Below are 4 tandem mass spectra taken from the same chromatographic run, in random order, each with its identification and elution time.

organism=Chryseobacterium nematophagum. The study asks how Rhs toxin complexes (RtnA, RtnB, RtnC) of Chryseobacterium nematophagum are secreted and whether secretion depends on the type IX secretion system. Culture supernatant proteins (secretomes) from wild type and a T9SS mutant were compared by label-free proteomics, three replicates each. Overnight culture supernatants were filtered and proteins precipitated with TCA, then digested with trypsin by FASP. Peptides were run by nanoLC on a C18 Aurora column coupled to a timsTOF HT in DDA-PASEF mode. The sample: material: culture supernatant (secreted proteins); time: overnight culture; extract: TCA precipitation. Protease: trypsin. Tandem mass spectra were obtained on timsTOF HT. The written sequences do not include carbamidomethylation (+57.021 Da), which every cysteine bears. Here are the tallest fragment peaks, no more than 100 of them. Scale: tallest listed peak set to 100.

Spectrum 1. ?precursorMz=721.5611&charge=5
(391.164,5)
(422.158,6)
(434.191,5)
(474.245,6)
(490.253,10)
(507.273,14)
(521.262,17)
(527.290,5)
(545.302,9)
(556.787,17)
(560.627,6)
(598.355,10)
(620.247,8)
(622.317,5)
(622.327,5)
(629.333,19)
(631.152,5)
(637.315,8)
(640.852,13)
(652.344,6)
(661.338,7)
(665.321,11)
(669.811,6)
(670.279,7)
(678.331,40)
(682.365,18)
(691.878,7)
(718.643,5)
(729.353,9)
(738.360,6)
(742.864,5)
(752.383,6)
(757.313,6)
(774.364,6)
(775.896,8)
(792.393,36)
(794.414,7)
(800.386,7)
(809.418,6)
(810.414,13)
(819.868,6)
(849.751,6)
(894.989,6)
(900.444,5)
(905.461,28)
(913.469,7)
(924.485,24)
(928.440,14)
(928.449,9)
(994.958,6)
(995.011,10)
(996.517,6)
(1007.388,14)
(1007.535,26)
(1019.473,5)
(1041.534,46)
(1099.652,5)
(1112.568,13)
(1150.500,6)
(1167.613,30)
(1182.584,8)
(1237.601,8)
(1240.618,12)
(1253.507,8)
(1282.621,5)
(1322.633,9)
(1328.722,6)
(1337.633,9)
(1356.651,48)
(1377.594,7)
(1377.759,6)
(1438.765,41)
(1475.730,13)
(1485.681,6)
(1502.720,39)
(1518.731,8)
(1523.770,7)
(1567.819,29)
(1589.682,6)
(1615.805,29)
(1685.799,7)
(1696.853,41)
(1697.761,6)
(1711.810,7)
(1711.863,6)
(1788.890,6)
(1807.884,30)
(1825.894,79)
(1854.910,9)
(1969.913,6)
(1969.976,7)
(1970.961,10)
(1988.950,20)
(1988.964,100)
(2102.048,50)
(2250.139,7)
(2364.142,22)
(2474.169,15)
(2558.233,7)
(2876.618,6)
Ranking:
  KSHHFYGALAQDFLYEEEGTLKDLEHQIER, probability 99%
Assignments: int. QDF 391.164 | int. YEE 422.158 | b4 490.253 | b9^2+ 521.262 | y4-18 527.290 | y4 545.302 | b10^2+ 556.787 | b5 637.315 | y10^2+ 640.852 | b12-17^2+ 669.811 | b12^2+ 678.331 | y5 682.365 | b13-18^2+ 742.864 | y13-17^2+ 775.896 | b6 800.386 | a8 900.444 | y7 924.485 | b8 928.440 | b9 1041.534 | b10 1112.568 | y9 1167.613 | y19^2+ 1182.584 | y20-18^2+ 1237.601 | b11 1240.618 | b12-18 1337.633 | y12 1438.765 | y25-17^2+ 1475.730 | b13-17 1485.681 | b13 1502.720 | y13 1567.819 | b14 1615.805 | y28-18^2+ 1685.799 | y14 1696.853 | y15-18 1807.884 | y15 1825.894 | y16-18 1970.961 | y16 1988.950 | y17 2102.048 | y19 2364.142 | y20-18 2474.169
tR = 68.2 min

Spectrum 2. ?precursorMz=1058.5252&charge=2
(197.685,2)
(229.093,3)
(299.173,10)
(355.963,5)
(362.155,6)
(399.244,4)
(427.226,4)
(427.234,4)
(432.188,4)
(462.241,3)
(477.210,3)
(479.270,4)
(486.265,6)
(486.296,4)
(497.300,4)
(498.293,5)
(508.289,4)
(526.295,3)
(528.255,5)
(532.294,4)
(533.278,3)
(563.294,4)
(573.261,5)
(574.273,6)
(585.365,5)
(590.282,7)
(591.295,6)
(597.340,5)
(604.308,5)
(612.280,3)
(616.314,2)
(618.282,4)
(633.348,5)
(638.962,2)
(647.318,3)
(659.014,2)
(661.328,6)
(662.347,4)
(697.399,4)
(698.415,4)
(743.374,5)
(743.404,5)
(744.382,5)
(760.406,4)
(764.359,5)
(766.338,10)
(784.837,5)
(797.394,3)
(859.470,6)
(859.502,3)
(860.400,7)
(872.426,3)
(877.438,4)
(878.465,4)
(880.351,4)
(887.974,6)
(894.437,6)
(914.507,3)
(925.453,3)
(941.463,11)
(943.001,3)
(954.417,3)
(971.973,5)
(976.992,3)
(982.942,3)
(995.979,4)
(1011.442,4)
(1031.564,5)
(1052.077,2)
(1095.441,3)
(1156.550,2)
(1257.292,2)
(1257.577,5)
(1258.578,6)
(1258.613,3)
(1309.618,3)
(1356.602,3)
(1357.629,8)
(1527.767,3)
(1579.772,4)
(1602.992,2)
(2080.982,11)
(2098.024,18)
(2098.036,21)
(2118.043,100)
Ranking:
  YAQGGLAVVTDFKNDNFEK, probability 99%
Assignments: b5 477.210 | b6-17 573.261 | b6 590.282 | b7 661.328 | b8-17 743.374 | b8 760.406 | y6 766.338 | b9 859.470 | y16^2+ 877.438 | y7 894.437 | y17^2+ 941.463 | y18^2+ 976.992 | y9 1156.550 | y10 1257.577 | y10 13C 1258.578 | b15 1579.772
tR = 41.5 min

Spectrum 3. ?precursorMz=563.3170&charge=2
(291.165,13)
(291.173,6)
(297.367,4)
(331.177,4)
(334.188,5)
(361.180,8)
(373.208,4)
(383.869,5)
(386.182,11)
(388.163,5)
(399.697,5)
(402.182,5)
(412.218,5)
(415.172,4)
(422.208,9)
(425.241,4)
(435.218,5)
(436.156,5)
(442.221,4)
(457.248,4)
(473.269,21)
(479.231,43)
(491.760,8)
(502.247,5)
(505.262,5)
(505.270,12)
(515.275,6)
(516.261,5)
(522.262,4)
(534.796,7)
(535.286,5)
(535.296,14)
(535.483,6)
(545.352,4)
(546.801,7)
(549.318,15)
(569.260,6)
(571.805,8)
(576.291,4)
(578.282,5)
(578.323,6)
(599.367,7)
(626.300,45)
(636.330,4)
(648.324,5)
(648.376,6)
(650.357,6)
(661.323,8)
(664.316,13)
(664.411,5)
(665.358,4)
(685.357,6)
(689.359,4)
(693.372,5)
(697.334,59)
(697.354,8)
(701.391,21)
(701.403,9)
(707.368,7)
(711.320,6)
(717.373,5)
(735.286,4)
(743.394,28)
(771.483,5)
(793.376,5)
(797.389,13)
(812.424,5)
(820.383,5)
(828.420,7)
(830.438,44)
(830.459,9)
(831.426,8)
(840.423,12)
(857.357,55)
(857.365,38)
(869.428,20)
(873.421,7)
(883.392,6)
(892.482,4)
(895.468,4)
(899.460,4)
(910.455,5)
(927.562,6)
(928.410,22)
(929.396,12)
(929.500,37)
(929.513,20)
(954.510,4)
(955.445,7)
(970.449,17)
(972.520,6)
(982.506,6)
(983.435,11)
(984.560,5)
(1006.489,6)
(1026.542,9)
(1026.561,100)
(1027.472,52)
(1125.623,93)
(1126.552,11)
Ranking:
  VPVENLLGER, probability 99%
Assignments: y3 361.180 | b4 425.241 | y4-17 457.248 | y9-17^2+ 505.270 | b5-17 522.262 | y6 701.391 | y7-18 812.424 | y7 830.438 | y8 929.500 | y9 1026.561 | parent 1125.623
Likely also present: VGLCAFGMSGK [z=2] - y3 291.165 | y4 422.208 | y5 479.231 | y7 697.334 | y8 857.365 | y9 970.449 | y10 1027.472
tR = 37.4 min

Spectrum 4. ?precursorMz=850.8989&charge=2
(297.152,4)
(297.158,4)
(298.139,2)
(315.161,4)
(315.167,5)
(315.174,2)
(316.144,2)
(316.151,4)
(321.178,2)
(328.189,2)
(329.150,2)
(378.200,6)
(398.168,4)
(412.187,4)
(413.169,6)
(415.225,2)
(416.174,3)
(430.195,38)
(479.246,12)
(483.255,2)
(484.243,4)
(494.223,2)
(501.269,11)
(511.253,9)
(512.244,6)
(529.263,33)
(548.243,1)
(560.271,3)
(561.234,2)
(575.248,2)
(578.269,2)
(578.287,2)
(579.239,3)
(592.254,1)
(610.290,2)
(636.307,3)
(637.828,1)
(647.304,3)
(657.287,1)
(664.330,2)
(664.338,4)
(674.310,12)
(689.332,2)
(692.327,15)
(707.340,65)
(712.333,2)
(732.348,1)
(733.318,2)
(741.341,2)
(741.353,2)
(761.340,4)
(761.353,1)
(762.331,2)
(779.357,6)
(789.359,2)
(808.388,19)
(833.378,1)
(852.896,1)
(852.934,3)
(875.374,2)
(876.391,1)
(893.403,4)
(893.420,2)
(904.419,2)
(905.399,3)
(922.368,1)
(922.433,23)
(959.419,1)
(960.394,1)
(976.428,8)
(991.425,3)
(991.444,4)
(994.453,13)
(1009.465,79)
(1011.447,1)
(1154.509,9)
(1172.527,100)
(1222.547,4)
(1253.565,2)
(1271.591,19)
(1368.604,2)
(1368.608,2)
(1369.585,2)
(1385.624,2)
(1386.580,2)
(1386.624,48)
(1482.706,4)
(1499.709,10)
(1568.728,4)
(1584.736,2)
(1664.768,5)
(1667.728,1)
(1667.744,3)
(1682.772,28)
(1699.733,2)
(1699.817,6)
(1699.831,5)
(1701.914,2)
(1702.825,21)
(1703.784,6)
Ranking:
  NSIDVYSNTPMTGSSK, probability 99%
Assignments: b3-18 297.158 | b3-17 298.139 | b3 315.167 | int. SID 316.151 | y3 321.178 | int. IDV 328.189 | y4 378.200 | b4-18 412.187 | b4-17 413.169 | b4 430.195 | y5 479.246 | a5 501.269 | b5-18 511.253 | b5 529.263 | int. PMTGSS 561.234 | y6 610.290 | y12^2+ 636.307 | a6 664.330 | b6-18 674.310 | y7-18 689.332 | b6 692.327 | y7 707.340 | y14-18^2+ 741.353 | b7-17 762.331 | b7 779.357 | y8 808.388 | b8 893.403 | y9-18 904.419 | y9-17 905.399 | y9 922.433 | b9 994.453 | y10 1009.465 | y11-18 1154.509 | y11 1172.527 | b11 1222.547 | y12 1271.591 | y13-18 1368.608 | y13 1386.624 | y14 1499.709 | y15-18 1568.728
tR = 31.2 min